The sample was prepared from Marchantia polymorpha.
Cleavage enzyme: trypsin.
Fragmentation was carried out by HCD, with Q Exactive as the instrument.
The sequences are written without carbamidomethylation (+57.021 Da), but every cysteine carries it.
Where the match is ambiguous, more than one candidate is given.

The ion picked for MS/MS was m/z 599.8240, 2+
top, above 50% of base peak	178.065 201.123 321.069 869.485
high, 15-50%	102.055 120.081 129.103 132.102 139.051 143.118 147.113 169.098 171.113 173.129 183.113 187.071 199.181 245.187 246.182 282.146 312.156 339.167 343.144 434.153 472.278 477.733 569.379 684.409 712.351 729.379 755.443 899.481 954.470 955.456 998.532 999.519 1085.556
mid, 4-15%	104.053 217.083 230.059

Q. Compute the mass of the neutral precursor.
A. The m/z less the proton mass (1.00728), all multiplied by 2, is 1197.633 Da.

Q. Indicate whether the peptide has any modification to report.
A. No, none to report.

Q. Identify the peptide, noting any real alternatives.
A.
- LSENADRPAIL - high

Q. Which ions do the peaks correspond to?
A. 102.055 [imm E] | 132.102 [y_1] | 169.098 [internal PA] | 173.129 [a_2] | 183.113 [b_2-H2O] | 187.071 [internal AD] | 201.123 [b_2] | 217.083 [internal SE] | 245.187 [y_2] | 312.156 [b_3-H2O] | 477.733 [b_9(2+)] | 569.379 [y_5] | 684.409 [y_6] | 755.443 [y_7] | 869.485 [y_8] | 954.470 [b_9] | 998.532 [y_9] | 1085.556 [y_10]

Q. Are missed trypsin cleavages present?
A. No.

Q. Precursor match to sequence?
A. A theoretical m/z of 599.8250 puts the error at -1.6 ppm.

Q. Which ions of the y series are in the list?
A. y1, y2, y5, y6, y7, y8, y9 and y10.

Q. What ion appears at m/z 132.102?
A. Peak at m/z 132.102, assigned y_1: the last residue (L), charge 1+.